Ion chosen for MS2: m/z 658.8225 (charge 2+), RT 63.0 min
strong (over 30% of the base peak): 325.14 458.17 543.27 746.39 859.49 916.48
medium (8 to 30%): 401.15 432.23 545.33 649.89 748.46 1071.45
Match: (-17.03)-QTGMGISNIWAR
Confidence: 90%
Also possible: none
Calculated monoisotopic mass: 1315.6343 Da
Mass error: -2.9 ppm
Matched intensity: 57%
Protein: Organic anion transporter 3 (Slc22a8, O88909)
Location: 443-454
Organism: Mus musculus
Measured neutral mass: 1315.630 Da
Order not shown by the fragments: Q1-M4, S7-N8, I9-R12
Annotated peaks:
- 401.15: b4
- 458.17: b5
- 545.33: y4
- 746.39: y6
- 859.49: y7

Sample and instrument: Biological source: Mus musculus. Proteolytic enzyme: trypsin. Analysis was carried out on TripleTOF 5600.